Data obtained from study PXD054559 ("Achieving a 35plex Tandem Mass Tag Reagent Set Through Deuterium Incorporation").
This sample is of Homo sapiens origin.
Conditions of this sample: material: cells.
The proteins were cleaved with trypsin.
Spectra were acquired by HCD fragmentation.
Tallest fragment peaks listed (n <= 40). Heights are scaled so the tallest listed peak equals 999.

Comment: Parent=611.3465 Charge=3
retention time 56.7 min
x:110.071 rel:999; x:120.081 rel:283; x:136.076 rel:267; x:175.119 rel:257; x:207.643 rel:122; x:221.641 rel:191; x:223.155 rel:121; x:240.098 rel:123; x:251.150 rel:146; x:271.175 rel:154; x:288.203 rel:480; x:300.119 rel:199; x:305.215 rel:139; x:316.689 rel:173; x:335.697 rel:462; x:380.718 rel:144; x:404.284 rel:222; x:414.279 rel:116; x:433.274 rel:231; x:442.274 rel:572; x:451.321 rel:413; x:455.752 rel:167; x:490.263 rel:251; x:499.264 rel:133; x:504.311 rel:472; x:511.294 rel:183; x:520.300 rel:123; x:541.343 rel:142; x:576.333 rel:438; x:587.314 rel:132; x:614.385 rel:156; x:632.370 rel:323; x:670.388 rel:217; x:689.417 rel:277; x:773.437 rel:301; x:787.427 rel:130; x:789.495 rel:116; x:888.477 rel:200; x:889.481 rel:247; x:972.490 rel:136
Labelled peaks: 288.203: y_2, 504.311: b_3, 632.370: b_4, 175.119: y_1, 433.274: b_2, 888.477: y_8, 300.119: internal SPD, 271.175: y_2-NH3, 305.215: tag ion, 587.314: y_5, 787.427: y_7
Sequence: (+304.21)-AGAQQALTSLSPDLR (prob. 99%)
Modified residues: a TMTpro tag on the N-terminus
Formula: C72[13C]7H135N21[15N]2O26
Precursor error: +2.9 ppm
Explained intensity: 27%
Bond coverage: 8 of 14
Precursor neutral mass: 1831.018 Da
Order not shown by the fragments: A1-G2, Q5-L7, S9-L10, S11-D13